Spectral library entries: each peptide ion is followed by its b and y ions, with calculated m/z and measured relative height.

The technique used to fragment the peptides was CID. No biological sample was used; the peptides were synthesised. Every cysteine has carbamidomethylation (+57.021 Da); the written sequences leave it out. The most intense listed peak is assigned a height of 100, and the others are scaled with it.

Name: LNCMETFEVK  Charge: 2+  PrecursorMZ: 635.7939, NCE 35
```text
228.134:19 [b2]
246.181:10 [y2]
375.224:13 [y3]
376.695:3 [y6 2+]
388.165:22 [b3]
519.205:6 [b4]
522.292:58 [y4]
579.252:32 [y9 2+]
623.340:32 [y5]
648.248:4 [b5]
749.296:4 [b6]
752.383:48 [y6]
883.423:57 [y7]
896.364:6 [b7]
1025.407:10 [b8]
1043.454:100 [y8]
1124.475:12 [b9]
1157.497:6 [y9]
```

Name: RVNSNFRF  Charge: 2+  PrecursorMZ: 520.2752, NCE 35
```text
166.086:13 [y1]
256.177:6 [b2]
322.187:6 [y2]
370.220:13 [b3]
437.736:100 [b7 2+]
457.252:10 [b4]
469.256:6 [y3]
571.295:39 [b5]
583.299:3 [y4]
670.331:10 [y5]
718.363:32 [b6]
784.374:23 [y6]
874.464:6 [b7]
883.442:23 [y7]
```

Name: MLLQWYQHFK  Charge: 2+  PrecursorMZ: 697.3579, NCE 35
```text
245.132:18 [b2]
294.181:11 [y2]
358.216:14 [b3]
431.240:19 [y3]
454.724:1 [y6 2+]
486.274:8 [b4]
518.754:6 [y7 2+]
550.771:1 [b8 2+]
559.299:22 [y4]
575.296:72 [y8 2+]
624.305:2 [b9 2+]
631.838:17 [y9 2+]
672.354:15 [b5]
722.362:58 [y5]
835.417:11 [b6]
908.441:100 [y6]
963.476:9 [b7]
1036.500:46 [y7]
1100.535:22 [b8]
1149.584:31 [y8]
1247.603:17 [b9]
1262.668:2 [y9]
```